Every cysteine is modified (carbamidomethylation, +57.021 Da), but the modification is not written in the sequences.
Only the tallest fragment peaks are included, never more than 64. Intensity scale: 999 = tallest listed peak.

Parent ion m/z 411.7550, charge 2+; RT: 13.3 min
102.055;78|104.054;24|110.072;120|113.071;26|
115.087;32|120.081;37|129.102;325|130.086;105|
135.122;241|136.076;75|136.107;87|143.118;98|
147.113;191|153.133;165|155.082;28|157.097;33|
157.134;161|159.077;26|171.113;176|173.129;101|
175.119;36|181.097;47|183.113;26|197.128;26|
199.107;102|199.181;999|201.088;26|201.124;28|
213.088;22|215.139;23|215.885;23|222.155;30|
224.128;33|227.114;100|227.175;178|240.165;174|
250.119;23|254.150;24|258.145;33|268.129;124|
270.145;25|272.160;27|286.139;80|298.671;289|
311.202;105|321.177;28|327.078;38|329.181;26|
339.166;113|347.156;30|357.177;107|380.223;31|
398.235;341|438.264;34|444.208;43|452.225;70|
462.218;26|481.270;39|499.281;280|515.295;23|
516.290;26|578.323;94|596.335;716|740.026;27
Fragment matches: y1 153.133 | y2 240.165 | y3 311.202 | y4 398.235 | y5 499.281 | y6 596.335 | y6²⁺ 298.671 | b2 227.175 | y1-H2O 135.122 | y1-NH3 136.107 | y2-H2O 222.155 | y4-H2O 380.223 | y5-H2O 481.270 | y6-H2O 578.323 | a2 199.181 | int. SA 159.077 | int. PT-CO 171.113 | int. PT-H2O 181.097 | int. PT 199.107 | int. PTS-H2O 268.129 | int. PTS 286.139 | int. TSAS 347.156 | int. PTSA 357.177 | int. PTSAS 444.208
Best match: IIPTSASK(+6.02)
Chance of being right: 0.99
PTMs: a heavy SILAC label on K8; Molecular formula: C30[13C]6H65N9O12; Theoretical neutral mass: 821.4954 Da; Explained intensity: 66%; Backbone bonds with an ion: 6 of 7; Precursor neutral mass: 821.495 Da; Stretches of unproven order: none

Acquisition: Taxonomy: Mus musculus. The peptides come from proteins digested with trypsin. Which fragmentation method? HCD.